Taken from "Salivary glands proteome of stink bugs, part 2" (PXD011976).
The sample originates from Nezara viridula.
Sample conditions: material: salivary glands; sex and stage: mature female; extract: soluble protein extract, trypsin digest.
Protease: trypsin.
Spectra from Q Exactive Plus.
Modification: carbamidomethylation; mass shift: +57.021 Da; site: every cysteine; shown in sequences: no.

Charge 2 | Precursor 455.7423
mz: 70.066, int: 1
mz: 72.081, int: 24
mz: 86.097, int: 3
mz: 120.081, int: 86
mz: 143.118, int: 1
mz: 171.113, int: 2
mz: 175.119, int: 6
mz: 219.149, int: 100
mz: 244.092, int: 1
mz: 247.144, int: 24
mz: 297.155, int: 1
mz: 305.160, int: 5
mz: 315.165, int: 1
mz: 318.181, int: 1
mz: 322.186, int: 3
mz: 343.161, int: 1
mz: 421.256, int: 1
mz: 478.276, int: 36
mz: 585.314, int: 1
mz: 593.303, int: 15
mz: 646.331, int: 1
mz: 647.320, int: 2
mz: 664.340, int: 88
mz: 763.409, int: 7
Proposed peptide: FVADGVFR (confidence 0.99)
PTMs: none
Calculated mass: 909.4709 Da
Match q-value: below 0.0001
Protein match: 40S ribosomal protein S3 (NEZAVI_LOCUS4029, A0A9P0GZE3)
Location: 13-20
Neutral mass: 909.470 Da
Residues whose order the peaks leave open: none
What each peak is: 175.119 (y1), 322.186 (y2), 421.256 (y3), 478.276 (y4), 593.303 (y5), 297.155 (y5++), 664.340 (y6), 763.409 (y7), 247.144 (b2), 318.181 (b3), 305.160 (y2-NH3), 646.331 (y6-H2O), 647.320 (y6-NH3), 219.149 (a2), 143.118 (internal VA-CO), 171.113 (internal VA), 244.092 (internal ADG), 343.161 (internal VADG), 72.081 (immonium V), 120.081 (immonium F)